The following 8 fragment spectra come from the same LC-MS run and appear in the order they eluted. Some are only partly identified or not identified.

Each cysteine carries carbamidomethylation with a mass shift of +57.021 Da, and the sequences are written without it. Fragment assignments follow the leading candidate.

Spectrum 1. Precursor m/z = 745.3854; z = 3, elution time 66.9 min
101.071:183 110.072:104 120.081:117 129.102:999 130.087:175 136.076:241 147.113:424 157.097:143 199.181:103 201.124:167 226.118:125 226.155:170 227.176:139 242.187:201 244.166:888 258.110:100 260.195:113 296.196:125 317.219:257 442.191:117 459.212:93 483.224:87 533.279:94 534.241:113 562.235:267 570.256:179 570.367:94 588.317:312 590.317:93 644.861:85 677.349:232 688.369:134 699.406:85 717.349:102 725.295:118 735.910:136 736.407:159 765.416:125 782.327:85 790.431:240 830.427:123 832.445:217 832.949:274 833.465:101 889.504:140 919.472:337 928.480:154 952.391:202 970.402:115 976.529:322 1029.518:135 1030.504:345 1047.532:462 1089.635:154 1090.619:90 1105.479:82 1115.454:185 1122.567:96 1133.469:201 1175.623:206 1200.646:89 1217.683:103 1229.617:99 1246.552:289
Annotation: 147.113 -> y1+, 260.195 -> y2+, 889.504 -> y8+, 976.529 -> y9+, 1089.635 -> y10+, 1217.683 -> y11+, 832.445 -> y15++, 442.191 -> b4+, 570.256 -> b5+, 129.102 -> y1-H2O+, 130.087 -> y1-NH3+, 242.187 -> y2-H2O+, 1200.646 -> y11-NH3+, 157.097 -> a2+, 101.071 -> Q immonium, 136.076 -> Y immonium, 832.949 -> y15++ isotope
Peptide matches:
1) SPQEQPYSVQISGSKEEVIK picked at isotope +1 | 0.90
Explained intensity: 33%; Bonds covered: 8 of 19; Residues the ladder does not order: S1-E4, P6-V9, G13-V18

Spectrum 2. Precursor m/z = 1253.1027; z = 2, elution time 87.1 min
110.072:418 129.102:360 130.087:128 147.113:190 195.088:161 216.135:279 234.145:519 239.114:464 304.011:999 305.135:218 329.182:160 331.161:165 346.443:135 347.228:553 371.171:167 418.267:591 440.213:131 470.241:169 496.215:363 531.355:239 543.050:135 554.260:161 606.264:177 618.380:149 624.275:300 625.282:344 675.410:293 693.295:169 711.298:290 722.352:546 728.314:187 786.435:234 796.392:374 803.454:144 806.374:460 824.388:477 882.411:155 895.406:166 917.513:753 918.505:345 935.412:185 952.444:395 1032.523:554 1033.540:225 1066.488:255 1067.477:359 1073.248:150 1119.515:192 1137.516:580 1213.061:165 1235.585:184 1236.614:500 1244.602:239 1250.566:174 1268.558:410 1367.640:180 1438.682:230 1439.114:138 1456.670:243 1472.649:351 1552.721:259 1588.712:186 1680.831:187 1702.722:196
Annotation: 147.113 -> y1+, 234.145 -> y2+, 347.228 -> y3+, 418.267 -> y4+, 531.355 -> y5+, 618.380 -> y6+, 675.410 -> y7+, 803.454 -> y8+, 917.513 -> y9+, 1032.523 -> y10+, 1236.614 -> y12+, 1367.640 -> y13+, 1438.682 -> y14+, 1552.721 -> y15+, 1680.831 -> y16+, 239.114 -> b2+, 496.215 -> b4+, 624.275 -> b5+, 711.298 -> b6+, 824.388 -> b7+, 952.444 -> b8+, 1066.488 -> b9+, 1137.516 -> b10+, 1268.558 -> b11+, 1472.649 -> b13+, 129.102 -> y1-H2O+, 130.087 -> y1-NH3+, 216.135 -> y2-H2O+, 786.435 -> y8-NH3+, 606.264 -> b5-H2O+, 693.295 -> b6-H2O+, 806.374 -> b7-H2O+, 935.412 -> b8-NH3+, 1119.515 -> b10-H2O+, 1250.566 -> b11-H2O+, 728.314 -> b13-NH3++, 796.392 -> a7+, 329.182 -> internal-QSL, 110.072 -> H immonium, 625.282 -> b5+ isotope
Peptide matches:
1) HTQEQSLQNAMGFN[Deamidated]NQGSLAISK picked at isotope +1 | 0.75
2) HTQEQSLQNAMGFNN[Deamidated]QGSLAISK picked at isotope +1 | 0.15
Protein: Dihydroorotate dehydrogenase (quinone) (pyrD, A0AAI8MMI6); Residues: 109-131

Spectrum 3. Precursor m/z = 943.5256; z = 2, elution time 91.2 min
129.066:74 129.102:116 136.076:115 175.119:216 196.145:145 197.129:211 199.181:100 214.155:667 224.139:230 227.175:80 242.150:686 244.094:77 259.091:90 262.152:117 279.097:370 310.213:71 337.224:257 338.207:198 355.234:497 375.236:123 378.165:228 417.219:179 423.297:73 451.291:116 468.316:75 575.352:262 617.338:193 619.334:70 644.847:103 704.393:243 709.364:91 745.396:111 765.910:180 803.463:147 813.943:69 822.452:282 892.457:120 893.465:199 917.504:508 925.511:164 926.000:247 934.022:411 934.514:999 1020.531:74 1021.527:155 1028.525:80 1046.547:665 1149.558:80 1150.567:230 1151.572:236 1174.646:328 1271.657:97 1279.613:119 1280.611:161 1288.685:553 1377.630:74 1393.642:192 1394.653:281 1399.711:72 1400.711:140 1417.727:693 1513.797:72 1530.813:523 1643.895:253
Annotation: 175.119 -> y1+, 262.152 -> y2+, 375.236 -> y3+, 575.352 -> y5+, 704.393 -> y6+, 803.463 -> y7+, 917.504 -> y8+, 1046.547 -> y9+, 1174.646 -> y10+, 1288.685 -> y11+, 644.847 -> y11++, 1417.727 -> y12+, 709.364 -> y12++, 1530.813 -> y13+, 765.910 -> y13++, 1643.895 -> y14+, 822.452 -> y14++, 242.150 -> b2+, 355.234 -> b3+, 468.316 -> b4+, 1271.657 -> y11-NH3+, 1399.711 -> y12-H2O+, 1400.711 -> y12-NH3+, 1513.797 -> y13-NH3+, 813.943 -> y14-NH3++, 224.139 -> b2-H2O+, 337.224 -> b3-H2O+, 338.207 -> b3-NH3+, 451.291 -> b4-NH3+, 214.155 -> a2+, 934.022 -> parent-H2O++, 934.514 -> parent-NH3++, 199.181 -> internal-II-CO, 227.175 -> internal-II, 244.094 -> internal-EN
Peptide matches:
1) QIIIENKENVESLLSR picked at isotope +1 | 0.99
Explained intensity: 69%; Bonds covered: 13 of 15; Protein: Methyl-accepting chemotaxis protein (HCBAA847_1288, A0AAI8MNK5); Residues: 283-298; Residues the ladder does not order: Q1-I2, S12-L13

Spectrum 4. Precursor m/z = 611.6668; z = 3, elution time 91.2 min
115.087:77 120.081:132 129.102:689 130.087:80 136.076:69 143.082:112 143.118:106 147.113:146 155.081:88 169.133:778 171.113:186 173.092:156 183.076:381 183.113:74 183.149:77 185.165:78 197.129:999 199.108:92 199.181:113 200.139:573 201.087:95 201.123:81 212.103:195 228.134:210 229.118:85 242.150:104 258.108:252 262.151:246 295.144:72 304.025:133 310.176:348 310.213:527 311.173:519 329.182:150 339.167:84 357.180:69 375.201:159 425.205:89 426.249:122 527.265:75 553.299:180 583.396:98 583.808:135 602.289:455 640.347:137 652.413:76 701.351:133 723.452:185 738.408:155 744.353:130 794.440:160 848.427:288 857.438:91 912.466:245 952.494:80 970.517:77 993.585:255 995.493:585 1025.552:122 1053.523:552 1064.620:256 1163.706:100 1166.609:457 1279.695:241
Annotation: 147.113 -> y1+, 310.176 -> y2+, 425.205 -> y3+, 794.440 -> y7+, 1053.523 -> y10+, 527.265 -> y10++, 583.808 -> y11++, 640.347 -> y12++, 738.408 -> y14++, 201.087 -> b2+, 258.108 -> b3+, 357.180 -> b4+, 553.299 -> b6+, 1166.609 -> b13+, 1279.695 -> b14+, 129.102 -> y1-H2O+, 130.087 -> y1-NH3+, 183.076 -> b2-H2O+, 339.167 -> b4-H2O+, 173.092 -> a2+, 329.182 -> a4+, 228.134 -> internal-AGV, 242.150 -> internal-GAL, 310.213 -> internal-PVI, 136.076 -> Y immonium
Peptide matches:
1) EAGVPVILGSDGALKDYK picked at isotope +1 | 0.99
Explained intensity: 40%; Bonds covered: 12 of 17; Protein: Biotin carboxylase (accC, A0AAI8QHF9); Residues: 131-148; Residues the ladder does not order: E1-A2, P5-V6, G9-D11, G12-A13

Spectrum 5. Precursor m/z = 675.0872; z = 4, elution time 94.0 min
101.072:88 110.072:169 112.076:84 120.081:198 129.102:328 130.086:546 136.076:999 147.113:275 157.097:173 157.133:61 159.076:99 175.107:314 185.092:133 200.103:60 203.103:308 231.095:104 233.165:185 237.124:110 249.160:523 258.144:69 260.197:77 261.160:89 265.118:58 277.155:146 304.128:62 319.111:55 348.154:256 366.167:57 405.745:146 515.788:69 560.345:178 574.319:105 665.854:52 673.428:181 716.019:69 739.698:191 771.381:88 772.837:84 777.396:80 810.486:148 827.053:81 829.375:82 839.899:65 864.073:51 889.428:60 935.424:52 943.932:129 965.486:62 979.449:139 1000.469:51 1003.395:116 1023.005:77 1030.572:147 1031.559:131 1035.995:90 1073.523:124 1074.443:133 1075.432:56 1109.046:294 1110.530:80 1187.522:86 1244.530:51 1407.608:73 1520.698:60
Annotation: 147.113 -> y1+, 260.197 -> y2+, 560.345 -> y5+, 673.428 -> y6+, 810.486 -> y7+, 405.745 -> y7++, 1030.572 -> y9+, 515.788 -> y9++, 965.486 -> y17++, 1023.005 -> y18++, 1073.523 -> y19++, 716.019 -> y19+++, 1109.046 -> y20++, 739.698 -> y20+++, 777.396 -> y21+++, 203.103 -> b2+, 366.167 -> b3+, 129.102 -> y1-H2O+, 130.086 -> y1-NH3+, 185.092 -> b2-H2O+, 348.154 -> b3-H2O+, 175.107 -> a2+, 200.103 -> internal-QA, 237.124 -> internal-TY-CO, 249.160 -> internal-YI-CO, 265.118 -> internal-TY, 277.155 -> internal-YI, 101.072 -> Q immonium, 110.072 -> H immonium, 136.076 -> Y immonium
Peptide matches:
1) TTYIATDEDREGEAIGYHITQALK picked at isotope +2 | 0.99
Explained intensity: 67%; Bonds covered: 12 of 23; Protein: DNA topoisomerase 1 (topA, A0AAI8MMP3); Residues: 76-99; Residues the ladder does not order: E8-I15, G16-Y17, T20-A22

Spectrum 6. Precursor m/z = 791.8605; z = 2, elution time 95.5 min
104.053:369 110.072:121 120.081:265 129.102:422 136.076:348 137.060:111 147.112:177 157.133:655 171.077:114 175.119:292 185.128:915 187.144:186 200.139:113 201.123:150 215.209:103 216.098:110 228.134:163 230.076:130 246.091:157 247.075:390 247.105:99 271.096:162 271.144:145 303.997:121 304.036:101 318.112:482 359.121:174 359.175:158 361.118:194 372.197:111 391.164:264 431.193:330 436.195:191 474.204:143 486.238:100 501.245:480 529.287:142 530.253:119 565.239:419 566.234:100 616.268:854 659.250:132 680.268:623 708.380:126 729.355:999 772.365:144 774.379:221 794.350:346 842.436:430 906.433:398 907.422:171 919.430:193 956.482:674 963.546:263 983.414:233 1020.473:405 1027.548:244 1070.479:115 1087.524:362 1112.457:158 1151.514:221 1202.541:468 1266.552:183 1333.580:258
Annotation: 175.119 -> y1+, 436.195 -> y3+, 565.239 -> y4+, 680.268 -> y5+, 906.433 -> y7+, 1020.473 -> y8+, 1151.514 -> y9+, 1266.552 -> y10+, 185.128 -> b2+, 431.193 -> b4+, 372.197 -> y3-CH4SO+, 616.268 -> y5-CH4SO+, 729.355 -> y6-CH4SO+, 842.436 -> y7-CH4SO+, 956.482 -> y8-CH4SO+, 1087.524 -> y9-CH4SO+, 1202.541 -> y10-CH4SO+, 1333.580 -> y11-CH4SO+, 659.250 -> b6-NH3+, 157.133 -> a2+, 318.112 -> internal-AMD, 359.121 -> internal-DEN, 359.175 -> internal-MNL, 361.118 -> internal-DMN, 474.204 -> internal-DMNL, 104.053 -> M immonium
Peptide matches:
1) IAMDMNLIDENM[Oxidation]R picked at isotope +1 | 0.99
Explained intensity: 60%; Bonds covered: 9 of 12; Protein: Aspartate--tRNA(Asp/Asn) ligase (aspS, A0AAI8MMG7); Residues: 411-423; Residues the ladder does not order: I1-A2, N11-M12

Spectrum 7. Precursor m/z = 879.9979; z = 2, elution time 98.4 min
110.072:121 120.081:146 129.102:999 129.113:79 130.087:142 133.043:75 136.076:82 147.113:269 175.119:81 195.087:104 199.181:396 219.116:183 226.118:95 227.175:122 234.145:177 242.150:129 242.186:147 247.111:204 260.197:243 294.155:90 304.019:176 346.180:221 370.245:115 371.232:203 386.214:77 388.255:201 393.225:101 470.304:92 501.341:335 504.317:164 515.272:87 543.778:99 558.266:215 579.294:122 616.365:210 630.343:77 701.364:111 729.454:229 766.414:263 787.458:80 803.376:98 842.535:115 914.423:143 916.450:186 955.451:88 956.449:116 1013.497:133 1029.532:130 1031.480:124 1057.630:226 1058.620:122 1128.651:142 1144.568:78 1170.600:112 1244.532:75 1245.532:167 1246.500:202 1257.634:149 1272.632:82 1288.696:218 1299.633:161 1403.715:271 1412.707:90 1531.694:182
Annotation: 147.113 -> y1+, 260.197 -> y2+, 388.255 -> y3+, 501.341 -> y4+, 616.365 -> y5+, 729.454 -> y6+, 842.535 -> y7+, 1057.630 -> y9+, 1128.651 -> y10+, 1288.696 -> y11+, 1403.715 -> y12+, 766.414 -> y13++, 227.175 -> b2+, 470.304 -> b4+, 701.364 -> b6+, 916.450 -> b8+, 1029.532 -> b9+, 515.272 -> b9++, 1257.634 -> b11+, 129.102 -> y1-H2O+, 130.087 -> y1-NH3+, 242.186 -> y2-H2O+, 370.245 -> y3-H2O+, 371.232 -> y3-NH3+, 199.181 -> a2+, 242.150 -> internal-QI, 133.043 -> C(cam) immonium
Peptide matches:
1) ILKDCASQILDIQLK picked at isotope +1 | 0.99
Explained intensity: 55%; Bonds covered: 12 of 14; Residues the ladder does not order: S7-Q8

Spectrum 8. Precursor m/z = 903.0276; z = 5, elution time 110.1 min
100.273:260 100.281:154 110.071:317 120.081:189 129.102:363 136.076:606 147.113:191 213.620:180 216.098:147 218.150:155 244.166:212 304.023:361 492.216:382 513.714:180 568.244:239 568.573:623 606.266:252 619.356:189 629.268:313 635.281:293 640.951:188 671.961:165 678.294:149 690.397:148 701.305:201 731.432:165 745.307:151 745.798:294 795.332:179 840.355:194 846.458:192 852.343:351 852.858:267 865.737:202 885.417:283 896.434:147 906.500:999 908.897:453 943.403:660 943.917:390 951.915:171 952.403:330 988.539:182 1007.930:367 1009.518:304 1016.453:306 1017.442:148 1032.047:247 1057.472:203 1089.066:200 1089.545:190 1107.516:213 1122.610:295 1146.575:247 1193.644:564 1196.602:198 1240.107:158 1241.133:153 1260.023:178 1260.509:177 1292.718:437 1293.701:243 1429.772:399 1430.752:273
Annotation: 147.113 -> y1+, 218.150 -> y2+, 731.432 -> y7+, 846.458 -> y8+, 1009.518 -> y9+, 1122.610 -> y10+, 1193.644 -> y11+, 1292.718 -> y12+, 1429.772 -> y13+, 906.500 -> y17++, 1089.066 -> y20++, 1196.602 -> y22++, 513.714 -> b8++, 745.798 -> b12++, 795.332 -> b13++, 852.343 -> b14++, 568.573 -> b14+++, 908.897 -> b15++, 606.266 -> b15+++, 952.403 -> b16++, 635.281 -> b16+++, 1016.453 -> b17++, 129.102 -> y1-H2O+, 943.403 -> b16-H2O++, 1007.930 -> b17-NH3++, 1260.023 -> b22-NH3++, 216.098 -> internal-SQ, 619.356 -> internal-PTAIHV, 110.071 -> H immonium, 136.076 -> Y immonium
Peptide matches:
1) KGDYQHCHPN[Deamidated]DHVNLSQSTNDSYPTAIHVALYDELSALAK picked at isotope +1 | 0.80
2) KGDYQHCHPNDHVN[Deamidated]LSQSTNDSYPTAIHVALYDELSALAK picked at isotope +1 | 0.05
3) something else | 0.15
Protein: Aspartate ammonia-lyase (aspA, A0AAI8QH55); Residues: 123-162

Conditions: The sample material stems from Helicobacter cinaedi CCUG 18818 = ATCC BAA-847. Experimental condition: strain: ATCC BAA-847. Protein digestion was performed with trypsin. Spectra from Q Exactive HF.